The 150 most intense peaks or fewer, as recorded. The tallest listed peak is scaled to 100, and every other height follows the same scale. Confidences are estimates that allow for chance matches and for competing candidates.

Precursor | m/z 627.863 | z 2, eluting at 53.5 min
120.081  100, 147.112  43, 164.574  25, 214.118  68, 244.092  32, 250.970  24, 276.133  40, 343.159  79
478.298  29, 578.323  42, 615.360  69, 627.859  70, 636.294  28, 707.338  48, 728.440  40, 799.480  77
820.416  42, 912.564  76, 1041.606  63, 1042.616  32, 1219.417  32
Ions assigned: 147.112 -> y1 +K, 478.298 -> y4 +FLA, 615.360 -> y5 +H, 728.440 -> y6 +L, 799.480 -> y7 +A, 912.564 -> y8 +L, 1041.606 -> y9 +E, 578.323 -> y10++ +N, 214.118 -> b2 +VN, 343.159 -> b3 +E, 627.859 -> parent++, 244.092 -> int(NE), 120.081 -> imm(F), 1042.616 -> y9 isotope
First choice: VNELALHFLAK (0.99)
PTMs: none
Formula: C59H95N15O15
Calculated monoisotopic mass: 1253.7132 Da
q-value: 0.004
From protein: T-complex protein 1 subunit delta (cct-4, P47208)
Residues: 309-319
Precursor neutral mass: 1253.711 Da
Residues whose order the peaks leave open: F8-A10

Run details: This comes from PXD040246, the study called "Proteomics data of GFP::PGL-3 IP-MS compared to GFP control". Origin (species): Caenorhabditis elegans. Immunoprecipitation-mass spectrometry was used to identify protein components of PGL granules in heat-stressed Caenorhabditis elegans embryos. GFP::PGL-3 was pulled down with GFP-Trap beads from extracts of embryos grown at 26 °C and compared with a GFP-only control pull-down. For digestion, trypsin was used. Mass spectrometer: Orbitrap Exploris 480. Fragmentation method: HCD.